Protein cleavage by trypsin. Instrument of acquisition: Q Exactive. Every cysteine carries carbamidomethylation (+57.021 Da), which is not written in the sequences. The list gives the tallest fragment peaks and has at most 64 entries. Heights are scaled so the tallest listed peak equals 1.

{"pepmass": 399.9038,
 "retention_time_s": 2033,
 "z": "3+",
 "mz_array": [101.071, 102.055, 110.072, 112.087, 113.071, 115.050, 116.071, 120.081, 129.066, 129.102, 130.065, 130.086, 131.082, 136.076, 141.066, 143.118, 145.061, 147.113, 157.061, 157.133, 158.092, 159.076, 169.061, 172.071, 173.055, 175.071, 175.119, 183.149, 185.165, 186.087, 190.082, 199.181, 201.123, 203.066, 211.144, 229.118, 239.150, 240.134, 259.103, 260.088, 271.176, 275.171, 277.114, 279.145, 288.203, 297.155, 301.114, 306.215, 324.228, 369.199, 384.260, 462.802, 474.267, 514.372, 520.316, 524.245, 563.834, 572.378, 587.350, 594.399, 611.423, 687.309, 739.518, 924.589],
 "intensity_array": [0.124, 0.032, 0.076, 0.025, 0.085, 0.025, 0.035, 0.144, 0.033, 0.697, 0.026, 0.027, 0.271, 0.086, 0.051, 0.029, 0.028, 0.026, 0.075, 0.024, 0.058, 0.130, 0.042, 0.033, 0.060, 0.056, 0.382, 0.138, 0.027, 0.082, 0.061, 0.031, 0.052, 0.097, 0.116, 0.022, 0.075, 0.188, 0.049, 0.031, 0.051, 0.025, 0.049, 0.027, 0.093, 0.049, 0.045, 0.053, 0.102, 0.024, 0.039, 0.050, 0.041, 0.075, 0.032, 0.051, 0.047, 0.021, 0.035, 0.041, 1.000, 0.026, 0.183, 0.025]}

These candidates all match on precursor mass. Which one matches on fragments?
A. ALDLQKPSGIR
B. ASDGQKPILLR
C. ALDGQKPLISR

The answer is B, ASDGQKPILLR. Matched b and y ions by option: 3 for A, 10 for B and 2 for C.

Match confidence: 99%
Peak assignments: 101.071 imm Q, 112.087 imm R-NH3, 131.082 a2, 141.066 b2-H2O, 145.061 internal DG-CO, 158.092 y1-NH3, 159.076 b2, 173.055 internal DG, 175.071 internal SD-CO, 175.119 y1, 183.149 internal PI-CO, 186.087 internal GQ, 203.066 internal SD, 211.144 internal PI, 260.088 internal SDG, 271.176 y2-NH3, 288.203 y2, 301.114 internal DGQ, 306.215 y5^2, 324.228 internal PIL, 384.260 y3-NH3, 462.802 y8^2, 514.372 y4, 520.316 y9^2, 563.834 y10^2, 594.399 y5-NH3, 611.423 y5, 739.518 y6